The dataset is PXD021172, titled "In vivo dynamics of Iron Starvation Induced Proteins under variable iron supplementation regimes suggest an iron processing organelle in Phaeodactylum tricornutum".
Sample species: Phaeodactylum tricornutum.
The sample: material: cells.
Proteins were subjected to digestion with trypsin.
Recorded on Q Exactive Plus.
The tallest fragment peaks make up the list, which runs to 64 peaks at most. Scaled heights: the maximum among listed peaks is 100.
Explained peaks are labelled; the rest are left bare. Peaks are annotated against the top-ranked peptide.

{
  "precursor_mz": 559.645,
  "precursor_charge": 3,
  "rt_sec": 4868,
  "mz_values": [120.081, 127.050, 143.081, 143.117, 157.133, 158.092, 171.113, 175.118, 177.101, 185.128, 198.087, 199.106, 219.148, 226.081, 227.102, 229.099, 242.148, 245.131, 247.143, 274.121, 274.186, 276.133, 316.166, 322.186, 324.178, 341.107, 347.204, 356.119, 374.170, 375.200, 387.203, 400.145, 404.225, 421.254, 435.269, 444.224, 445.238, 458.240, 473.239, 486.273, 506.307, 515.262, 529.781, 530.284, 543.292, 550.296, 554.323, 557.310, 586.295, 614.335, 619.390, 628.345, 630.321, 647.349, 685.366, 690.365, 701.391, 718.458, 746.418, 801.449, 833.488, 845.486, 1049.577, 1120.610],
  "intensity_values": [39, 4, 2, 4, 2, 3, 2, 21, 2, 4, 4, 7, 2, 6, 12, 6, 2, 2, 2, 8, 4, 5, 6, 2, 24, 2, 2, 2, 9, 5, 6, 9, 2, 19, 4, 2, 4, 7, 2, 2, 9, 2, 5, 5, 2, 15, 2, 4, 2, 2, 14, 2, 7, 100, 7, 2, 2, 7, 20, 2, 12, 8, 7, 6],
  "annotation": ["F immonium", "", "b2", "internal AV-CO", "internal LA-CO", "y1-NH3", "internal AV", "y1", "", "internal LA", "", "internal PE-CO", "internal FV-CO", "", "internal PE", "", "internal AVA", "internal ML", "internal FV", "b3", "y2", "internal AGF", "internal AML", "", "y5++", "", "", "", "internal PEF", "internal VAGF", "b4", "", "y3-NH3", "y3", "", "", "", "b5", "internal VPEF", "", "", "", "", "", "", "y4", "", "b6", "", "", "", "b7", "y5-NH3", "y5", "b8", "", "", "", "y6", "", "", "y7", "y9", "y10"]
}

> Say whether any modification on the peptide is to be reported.
Nope.

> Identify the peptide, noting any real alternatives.
AAMLAVAGFVVPEFVR
Certainty: confident

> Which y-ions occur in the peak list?
y1, y2, y3, y4, y5, y6, y7, y9 and y10.

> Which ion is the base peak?
The peak at m/z 647.349 comes from y5, that is, the last 5 residues (PEFVR), charge 1+.

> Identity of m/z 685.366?
The peak at m/z 685.366 comes from b8, that is, the first 8 residues (AAMLAVAG), charge 1+.